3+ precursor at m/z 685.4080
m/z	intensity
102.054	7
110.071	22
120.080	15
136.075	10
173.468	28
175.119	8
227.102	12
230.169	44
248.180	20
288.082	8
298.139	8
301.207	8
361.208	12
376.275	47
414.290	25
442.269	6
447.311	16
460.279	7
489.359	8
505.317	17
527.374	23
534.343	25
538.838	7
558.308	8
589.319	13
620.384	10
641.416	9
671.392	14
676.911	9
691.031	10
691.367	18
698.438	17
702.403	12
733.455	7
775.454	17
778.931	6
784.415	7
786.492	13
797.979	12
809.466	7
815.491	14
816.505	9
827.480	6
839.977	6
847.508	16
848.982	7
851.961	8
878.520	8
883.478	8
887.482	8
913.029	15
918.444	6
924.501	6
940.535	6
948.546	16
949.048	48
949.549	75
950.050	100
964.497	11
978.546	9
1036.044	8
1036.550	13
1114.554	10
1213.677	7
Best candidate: (tmt)-MVELLYVK(tmt)DEK(tmt)
Reliability: very strong, 99%
Alternative assignments: none
Modified residues: a TMT 6/10/11-plex tag on the N-terminus, a TMT 6/10/11-plex tag on K8 and a TMT 6/10/11-plex tag on K11
Calculated mass: 2053.2102 Da
Matched intensity: 28%
Cleavages seen: 8 of 10
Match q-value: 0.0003
Source protein: Fatty acid synthase subunit beta (CTHT_0037750, G0S867)
Location: 939-949
Stretches of unproven order: V7-D9
Annotated peaks: imm(E) = 102.054, imm(Y) = 136.075, tag ion = 230.169, b1 = 361.208, y1 = 376.275, b2-H2O = 442.269, b2 = 460.279, y2 = 505.317, y5++ = 538.838, b3 = 589.319, y7++ = 676.911, b4 = 702.403, y8++ = 733.455, b9++ = 775.454, y9++ = 797.979, b5 = 815.491, b10++ = 839.977, y10++ = 847.508, b6 = 978.546

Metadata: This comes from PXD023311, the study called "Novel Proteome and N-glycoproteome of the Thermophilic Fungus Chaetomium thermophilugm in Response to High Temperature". The biological source of the sample is Thermochaetoides thermophila. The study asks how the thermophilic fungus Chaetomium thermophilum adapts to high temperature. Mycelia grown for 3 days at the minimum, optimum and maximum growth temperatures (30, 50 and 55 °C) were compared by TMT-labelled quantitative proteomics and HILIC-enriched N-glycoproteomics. Sample details: strain: CGMCC 3.17990; material: mycelium; medium: CCM medium; time: 3 days growth; temperature: 30, 50 and 55 °C mixed in one TMT set; fraction: 7. Enzyme: trypsin. Which instrument and fragmentation? Q Exactive Plus and HCD.